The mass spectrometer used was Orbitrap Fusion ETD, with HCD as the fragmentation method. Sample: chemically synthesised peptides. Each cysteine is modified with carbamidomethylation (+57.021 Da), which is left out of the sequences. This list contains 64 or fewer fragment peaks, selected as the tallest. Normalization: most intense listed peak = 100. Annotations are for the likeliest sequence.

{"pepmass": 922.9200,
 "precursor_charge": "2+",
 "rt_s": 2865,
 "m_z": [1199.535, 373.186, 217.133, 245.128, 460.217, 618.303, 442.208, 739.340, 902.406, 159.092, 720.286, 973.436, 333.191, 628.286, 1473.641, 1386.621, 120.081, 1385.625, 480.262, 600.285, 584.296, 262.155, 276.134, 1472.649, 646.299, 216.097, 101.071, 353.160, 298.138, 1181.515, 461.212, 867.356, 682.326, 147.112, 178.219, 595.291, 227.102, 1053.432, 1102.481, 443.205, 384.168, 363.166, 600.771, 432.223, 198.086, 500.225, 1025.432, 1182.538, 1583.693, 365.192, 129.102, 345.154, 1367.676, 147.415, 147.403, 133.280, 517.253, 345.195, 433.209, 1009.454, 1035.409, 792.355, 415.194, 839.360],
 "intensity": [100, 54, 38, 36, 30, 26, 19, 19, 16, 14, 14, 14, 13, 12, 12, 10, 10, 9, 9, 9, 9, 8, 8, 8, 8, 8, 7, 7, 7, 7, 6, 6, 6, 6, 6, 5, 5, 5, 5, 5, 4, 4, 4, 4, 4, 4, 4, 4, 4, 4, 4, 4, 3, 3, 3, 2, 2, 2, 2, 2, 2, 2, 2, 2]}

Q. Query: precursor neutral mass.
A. Applying (m/z − 1.00728) × 2 yields 1843.825 Da.

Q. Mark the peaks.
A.
147.11  y1 +K
333.19  y2 +W
480.26  y3 +F
595.29  y4 +D
682.33  y5 +S
739.34  y6 +G
902.41  y7 +Y
973.44  y8 +A
1102.48  y9 +E
1199.54  y10 +P
1385.63  y11 +W
1472.65  y12 +S
245.13  b2 +PF
373.19  b3 +Q
460.22  b4 +S
646.30  b5 +W
129.10  y1-H2O
1181.52  y10-H2O
1583.69  y13-NH3
792.36  y13-NH3 2+
442.21  b4-H2O
628.29  b5-H2O
217.13  a2
345.20  a3
432.22  a4
618.30  a5
198.09  internal QS-H2O
216.10  internal QS
227.10  internal PE
276.13  internal FQ
298.14  internal PEA
345.15  internal FQS-H2O
363.17  internal FQS
101.07  imm(Q)
120.08  imm(F)
159.09  imm(W)
443.21  b4-H2O isotope
1386.62  y11 isotope
1473.64  y12 isotope

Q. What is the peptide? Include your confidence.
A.
  PFQSWPEAYGSDFWK	confident

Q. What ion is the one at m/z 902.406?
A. Ion y7 is the peak at m/z 902.406: the last 7 residues (YGSDFWK), charge 1+.

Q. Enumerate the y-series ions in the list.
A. y1, y2, y3, y4, y5, y6, y7, y8, y9, y10, y11 and y12.